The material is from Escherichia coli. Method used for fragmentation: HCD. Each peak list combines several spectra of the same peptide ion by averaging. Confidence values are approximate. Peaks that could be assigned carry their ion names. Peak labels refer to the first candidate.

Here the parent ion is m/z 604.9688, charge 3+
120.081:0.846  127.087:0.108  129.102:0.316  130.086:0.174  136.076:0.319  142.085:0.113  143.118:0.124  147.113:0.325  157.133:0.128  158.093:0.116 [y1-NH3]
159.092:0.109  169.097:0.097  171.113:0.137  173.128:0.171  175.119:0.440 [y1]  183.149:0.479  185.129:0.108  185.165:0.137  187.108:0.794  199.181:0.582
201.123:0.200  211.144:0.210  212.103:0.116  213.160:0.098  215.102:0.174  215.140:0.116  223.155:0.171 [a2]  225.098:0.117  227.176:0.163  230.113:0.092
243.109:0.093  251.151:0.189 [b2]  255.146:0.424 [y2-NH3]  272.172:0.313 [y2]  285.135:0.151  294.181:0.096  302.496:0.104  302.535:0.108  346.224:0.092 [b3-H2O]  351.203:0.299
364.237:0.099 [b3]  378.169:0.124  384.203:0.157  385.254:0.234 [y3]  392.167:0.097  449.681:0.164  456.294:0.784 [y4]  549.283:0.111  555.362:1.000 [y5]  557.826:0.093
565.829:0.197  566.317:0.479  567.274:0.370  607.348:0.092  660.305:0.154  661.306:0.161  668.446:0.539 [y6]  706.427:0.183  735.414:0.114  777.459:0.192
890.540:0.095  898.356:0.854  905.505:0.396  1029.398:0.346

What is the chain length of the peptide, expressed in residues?
Length: 15 residues.

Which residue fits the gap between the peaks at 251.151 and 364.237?
The spacing comes out at 113.086. That corresponds to leucine or isoleucine (L/I), residue mass 113.084.

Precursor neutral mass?
The m/z less the proton mass (1.00728), all multiplied by 3, is 1811.885 Da.

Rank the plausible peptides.
HILC(cam)SQC(cam)DMLVALPR - almost certain

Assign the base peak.
The peak at m/z 555.362 is the ion y5, which here means the last 5 residues (VALPR), charge 1+.